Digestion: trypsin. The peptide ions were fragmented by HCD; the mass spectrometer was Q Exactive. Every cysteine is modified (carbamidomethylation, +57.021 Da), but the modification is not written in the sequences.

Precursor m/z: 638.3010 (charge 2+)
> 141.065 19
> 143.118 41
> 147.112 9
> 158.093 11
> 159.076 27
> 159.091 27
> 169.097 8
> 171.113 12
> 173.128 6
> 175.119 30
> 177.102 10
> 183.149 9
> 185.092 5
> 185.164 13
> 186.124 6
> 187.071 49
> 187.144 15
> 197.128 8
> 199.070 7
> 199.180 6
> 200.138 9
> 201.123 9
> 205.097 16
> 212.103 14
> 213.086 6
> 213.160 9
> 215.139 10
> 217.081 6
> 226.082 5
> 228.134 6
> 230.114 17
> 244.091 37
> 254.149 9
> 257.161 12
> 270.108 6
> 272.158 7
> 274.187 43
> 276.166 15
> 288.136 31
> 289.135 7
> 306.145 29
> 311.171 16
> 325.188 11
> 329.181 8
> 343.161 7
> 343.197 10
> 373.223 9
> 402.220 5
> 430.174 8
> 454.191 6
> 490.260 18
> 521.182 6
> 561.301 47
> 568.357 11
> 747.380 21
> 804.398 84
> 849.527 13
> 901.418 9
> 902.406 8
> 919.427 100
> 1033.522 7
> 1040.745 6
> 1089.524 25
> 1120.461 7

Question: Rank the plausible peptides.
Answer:
1. GEGIDGWASEVR (prob. 99%)

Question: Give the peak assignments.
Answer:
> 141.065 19 n/a
> 143.118 41 internal GI-CO
> 147.112 9 n/a
> 158.093 11 y_1-NH3
> 159.076 27 a_2
> 159.091 27 immonium W
> 169.097 8 n/a
> 171.113 12 internal GI
> 173.128 6 n/a
> 175.119 30 y_1
> 177.102 10 n/a
> 183.149 9 n/a
> 185.092 5 n/a
> 185.164 13 n/a
> 186.124 6 n/a
> 187.071 49 b_2
> 187.144 15 n/a
> 197.128 8 n/a
> 199.070 7 internal SE-H2O
> 199.180 6 n/a
> 200.138 9 n/a
> 201.123 9 n/a
> 205.097 16 n/a
> 212.103 14 n/a
> 213.086 6 n/a
> 213.160 9 n/a
> 215.139 10 n/a
> 217.081 6 internal SE
> 226.082 5 b_3-H2O
> 228.134 6 n/a
> 230.114 17 n/a
> 244.091 37 b_3
> 254.149 9 n/a
> 257.161 12 y_2-NH3
> 270.108 6 n/a
> 272.158 7 n/a
> 274.187 43 y_2
> 276.166 15 n/a
> 288.136 31 n/a
> 289.135 7 n/a
> 306.145 29 n/a
> 311.171 16 n/a
> 325.188 11 n/a
> 329.181 8 n/a
> 343.161 7 internal GIDG
> 343.197 10 n/a
> 373.223 9 n/a
> 402.220 5 n/a
> 430.174 8 internal DGWA
> 454.191 6 b_5-H2O
> 490.260 18 y_4
> 521.182 6 n/a
> 561.301 47 y_5
> 568.357 11 n/a
> 747.380 21 y_6
> 804.398 84 y_7
> 849.527 13 n/a
> 901.418 9 y_8-H2O
> 902.406 8 y_8-NH3
> 919.427 100 y_8
> 1033.522 7 n/a
> 1040.745 6 n/a
> 1089.524 25 y_10
> 1120.461 7 n/a

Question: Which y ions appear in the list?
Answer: y1, y2, y4, y5, y6, y7, y8 and y10.